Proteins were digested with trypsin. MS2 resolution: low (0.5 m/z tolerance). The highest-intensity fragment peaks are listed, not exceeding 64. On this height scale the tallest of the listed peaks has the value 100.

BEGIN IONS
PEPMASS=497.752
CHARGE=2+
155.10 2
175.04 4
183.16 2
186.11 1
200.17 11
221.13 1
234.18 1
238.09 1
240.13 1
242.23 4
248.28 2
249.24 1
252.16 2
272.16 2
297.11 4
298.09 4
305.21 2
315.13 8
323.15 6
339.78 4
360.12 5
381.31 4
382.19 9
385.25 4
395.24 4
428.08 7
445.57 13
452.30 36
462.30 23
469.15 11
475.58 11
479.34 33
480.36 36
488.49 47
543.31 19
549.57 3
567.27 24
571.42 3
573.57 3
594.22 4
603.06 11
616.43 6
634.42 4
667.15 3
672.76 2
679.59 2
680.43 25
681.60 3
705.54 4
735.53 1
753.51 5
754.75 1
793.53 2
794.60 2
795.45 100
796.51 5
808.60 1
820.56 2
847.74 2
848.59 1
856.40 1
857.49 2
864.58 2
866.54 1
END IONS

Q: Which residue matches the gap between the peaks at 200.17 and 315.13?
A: A gap of 114.96 fits aspartate (D), residue mass 115.03.

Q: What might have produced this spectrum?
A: AKDIDNYR
Reliability: firm, 99%

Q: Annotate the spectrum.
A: y6 (795.45); parent-H2O 2+ (488.49); y3 (452.30); y5 (680.43); y4 (567.27); y7 2+ (462.30); b5 (543.31); b2 (200.17); b3 (315.13); b4 (428.08); y6 iso1 (796.51); b3-NH3 (298.09); b3-H2O (297.11); y1 (175.04); y5 iso1 (681.60); b7 (820.56); b2-NH3 (183.16)